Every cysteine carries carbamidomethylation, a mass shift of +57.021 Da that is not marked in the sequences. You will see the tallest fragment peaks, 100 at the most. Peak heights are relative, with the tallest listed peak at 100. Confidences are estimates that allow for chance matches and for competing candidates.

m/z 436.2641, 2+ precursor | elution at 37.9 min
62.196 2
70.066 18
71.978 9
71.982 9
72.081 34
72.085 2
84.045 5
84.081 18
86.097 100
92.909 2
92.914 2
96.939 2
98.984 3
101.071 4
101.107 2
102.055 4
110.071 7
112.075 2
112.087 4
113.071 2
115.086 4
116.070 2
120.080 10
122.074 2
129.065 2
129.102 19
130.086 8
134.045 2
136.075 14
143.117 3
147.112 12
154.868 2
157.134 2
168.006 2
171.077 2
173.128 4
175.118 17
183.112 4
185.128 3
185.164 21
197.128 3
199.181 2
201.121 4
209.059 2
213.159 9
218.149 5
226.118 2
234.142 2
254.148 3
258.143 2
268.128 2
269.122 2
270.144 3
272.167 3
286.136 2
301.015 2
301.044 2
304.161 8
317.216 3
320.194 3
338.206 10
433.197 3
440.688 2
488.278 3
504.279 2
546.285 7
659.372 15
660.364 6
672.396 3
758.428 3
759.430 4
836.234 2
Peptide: LVILEER (confidence 99%)
Modified residues: none; Formula: C39H70N10O12; Matched intensity: 47%; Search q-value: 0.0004; From protein: HTH luxR-type domain-containing protein (NITMOv2_1813, A0A0K2GBB2); Position in protein: 283-289; Organism: Nitrospira moscoviensis; Observed mass: 870.514 Da; Residues whose order the peaks leave open: none
Assigned peaks:
175.12 → y1
304.16 → y2
433.20 → y3
546.29 → y4
659.37 → y5
758.43 → y6
213.16 → b2
185.16 → a2
72.08 → imm V
84.05 → imm E-H2O
86.10 → imm L/I
102.06 → imm E
112.09 → imm R-NH3

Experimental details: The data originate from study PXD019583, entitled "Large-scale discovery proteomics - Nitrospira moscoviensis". Species of origin: Nitrospira moscoviensis. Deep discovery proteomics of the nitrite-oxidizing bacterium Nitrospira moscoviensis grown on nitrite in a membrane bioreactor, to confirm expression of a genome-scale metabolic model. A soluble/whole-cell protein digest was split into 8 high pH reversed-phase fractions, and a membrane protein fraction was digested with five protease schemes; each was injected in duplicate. Sample details: run type: fraction series; strain: M-1; genome: NZ_CP011801.1; material: cells; medium: NOB mineral salts medium with nitrite; setting: membrane bioreactor, steady state; extract: soluble protein fraction, high pH reversed-phase fractionated; fraction: high pH fraction 3. The protease used was trypsin. The instrument in this experiment was Q Exactive.